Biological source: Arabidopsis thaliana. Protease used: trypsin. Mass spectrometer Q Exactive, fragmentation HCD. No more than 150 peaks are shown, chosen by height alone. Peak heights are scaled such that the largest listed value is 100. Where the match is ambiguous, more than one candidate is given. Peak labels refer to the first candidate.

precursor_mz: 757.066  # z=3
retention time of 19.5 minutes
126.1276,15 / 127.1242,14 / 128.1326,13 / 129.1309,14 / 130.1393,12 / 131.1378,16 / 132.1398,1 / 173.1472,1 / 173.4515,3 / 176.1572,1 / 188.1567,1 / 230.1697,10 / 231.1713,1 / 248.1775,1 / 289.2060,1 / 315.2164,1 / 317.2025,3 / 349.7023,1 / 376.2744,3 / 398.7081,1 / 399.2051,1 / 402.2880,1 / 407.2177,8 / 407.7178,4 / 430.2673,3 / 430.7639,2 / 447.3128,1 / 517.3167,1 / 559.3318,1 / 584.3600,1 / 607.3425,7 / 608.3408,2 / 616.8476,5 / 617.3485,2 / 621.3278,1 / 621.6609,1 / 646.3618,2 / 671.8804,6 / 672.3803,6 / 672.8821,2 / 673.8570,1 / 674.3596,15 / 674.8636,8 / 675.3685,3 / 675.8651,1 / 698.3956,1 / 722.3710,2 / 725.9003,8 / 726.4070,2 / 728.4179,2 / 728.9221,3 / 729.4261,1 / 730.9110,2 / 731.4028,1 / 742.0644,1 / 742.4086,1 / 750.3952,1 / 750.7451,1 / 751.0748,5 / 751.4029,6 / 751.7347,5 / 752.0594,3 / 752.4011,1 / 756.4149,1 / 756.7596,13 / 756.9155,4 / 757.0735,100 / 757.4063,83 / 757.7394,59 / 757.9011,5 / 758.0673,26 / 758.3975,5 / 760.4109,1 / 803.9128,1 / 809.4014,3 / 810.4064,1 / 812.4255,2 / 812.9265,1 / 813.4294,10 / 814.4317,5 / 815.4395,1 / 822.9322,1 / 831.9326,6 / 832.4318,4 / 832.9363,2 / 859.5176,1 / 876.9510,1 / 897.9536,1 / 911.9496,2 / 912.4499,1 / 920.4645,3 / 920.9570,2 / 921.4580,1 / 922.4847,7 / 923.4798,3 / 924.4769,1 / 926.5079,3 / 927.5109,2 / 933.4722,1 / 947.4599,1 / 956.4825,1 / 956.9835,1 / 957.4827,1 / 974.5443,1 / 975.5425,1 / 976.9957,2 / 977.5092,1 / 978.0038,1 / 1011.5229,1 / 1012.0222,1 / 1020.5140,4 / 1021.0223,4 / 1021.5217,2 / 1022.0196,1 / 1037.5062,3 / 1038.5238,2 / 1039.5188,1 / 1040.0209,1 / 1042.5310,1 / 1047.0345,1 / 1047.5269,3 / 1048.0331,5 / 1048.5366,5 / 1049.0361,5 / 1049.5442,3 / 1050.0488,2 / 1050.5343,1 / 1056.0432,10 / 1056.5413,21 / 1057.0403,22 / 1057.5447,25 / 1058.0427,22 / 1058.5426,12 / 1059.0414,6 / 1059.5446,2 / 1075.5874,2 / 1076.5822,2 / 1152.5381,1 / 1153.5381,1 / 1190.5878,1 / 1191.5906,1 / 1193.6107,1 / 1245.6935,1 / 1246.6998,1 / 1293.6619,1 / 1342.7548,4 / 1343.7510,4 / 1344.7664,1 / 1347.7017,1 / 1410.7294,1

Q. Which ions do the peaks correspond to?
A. {"757.07": "prec(3+)", "757.41": "prec(3+) 13C", "757.74": "prec(3+) 13C2", "758.07": "prec(3+) 13C3", "131.14": "reporter ion", "126.13": "reporter ion", "674.36": "b8(2+)", "129.13": "reporter ion", "127.12": "reporter ion", "128.13": "reporter ion", "130.14": "reporter ion", "230.17": "intact tag", "674.86": "b8(2+) 13C", "922.48": "y6", "607.34": "y3", "751.40": "prec-H2O(3+) 13C", "831.93": "b11(2+)", "751.73": "prec-H2O(3+) 13C2", "751.07": "prec-H2O(3+)", "616.85": "b7(2+)", "832.43": "b11(2+) 13C", "809.40": "y5", "675.37": "b8(2+) 13C2", "376.27": "y1", "920.46": "y12(2+)", "1037.51": "y7", "923.48": "y6 13C", "317.20": "b1", "617.35": "b7(2+) 13C", "722.37": "y4", "812.43": "y10(2+)", "646.36": "b4", "977.00": "y13(2+)", "608.34": "y3 13C", "911.95": "b12(2+)", "730.91": "b9(2+)", "832.94": "b11(2+) 13C2", "447.31": "y2", "810.41": "y5 13C", "924.48": "y6 13C2", "912.45": "b12(2+) 13C", "947.46": "b13(2+)", "812.93": "y10(2+) 13C", "822.93": "b11-H2O(2+)", "231.17": "intact tag 13C", "1152.54": "y8", "760.41": "b5", "1347.70": "b8", "132.14": "reporter ion 13C", "803.91": "y10-NH3(2+)", "1153.54": "y8 13C", "402.29": "a2", "517.32": "b3", "559.33": "b6(2+)", "876.95": "y11(2+)", "289.21": "a1", "675.87": "b8(2+) 13C3"}

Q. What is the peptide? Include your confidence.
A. [+229.1629]-SLSENK[+229.1629]DDLSDC[+57.0215]AK[+229.1629]
Match probability: 0.99

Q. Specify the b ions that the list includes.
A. b1, b3, b4, b5, b6, b7, b8, b9, b11, b12 and b13.

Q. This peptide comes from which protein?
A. Prolyl 4-hydroxylase 2 (P4H2, F4JAU3), residues 184 to 197; number of other genes with the same peptide: 3.

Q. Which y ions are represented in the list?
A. y1, y2, y3, y4, y5, y6, y7, y8, y10, y11, y12 and y13.